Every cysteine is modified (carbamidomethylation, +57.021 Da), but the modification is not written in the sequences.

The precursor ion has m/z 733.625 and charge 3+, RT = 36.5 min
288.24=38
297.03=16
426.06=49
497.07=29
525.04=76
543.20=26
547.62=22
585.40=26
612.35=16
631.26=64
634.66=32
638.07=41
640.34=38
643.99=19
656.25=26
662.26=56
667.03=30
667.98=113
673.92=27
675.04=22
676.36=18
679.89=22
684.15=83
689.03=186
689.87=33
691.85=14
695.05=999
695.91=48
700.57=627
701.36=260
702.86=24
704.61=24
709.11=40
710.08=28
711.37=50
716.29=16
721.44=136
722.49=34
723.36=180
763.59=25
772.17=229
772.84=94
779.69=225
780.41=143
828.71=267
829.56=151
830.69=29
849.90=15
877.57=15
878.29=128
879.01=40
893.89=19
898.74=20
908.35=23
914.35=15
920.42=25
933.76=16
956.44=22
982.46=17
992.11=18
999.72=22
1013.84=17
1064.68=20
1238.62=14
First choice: EANEVLS(ph)DS(ph)AGEDHPAELR
How sure: 99%
Also possible: -
Mods: phosphorylation on S7 and phosphorylation on S9
Calculated mass: 2197.8566 Da
Intensity explained: 40%
Bonds covered: 7 of 18
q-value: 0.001
From protein: Microrchidia 2A (Morc2a, Q6PCN6)
Organism: Mus musculus
Observed mass: 2197.853 Da
Interpreted peaks: y2 288.24, b5 543.20, y5 585.40, y11++ 631.26, b6 656.25, y12++ 689.03, precursor-H3PO4+++ 700.57, y13-H3PO4++ 723.36, y13++ 772.17, y14-H3PO4++ 779.69, y14++ 828.71, y15++ 878.29, b8-H2O 920.42, b17++ 956.44

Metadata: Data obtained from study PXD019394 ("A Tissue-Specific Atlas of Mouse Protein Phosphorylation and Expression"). The sample is from Mus musculus. Digested with trypsin. Note that the data were acquired on LTQ Orbitrap with CID fragmentation. Fragments were measured at unit resolution, so match them within 0.5 m/z.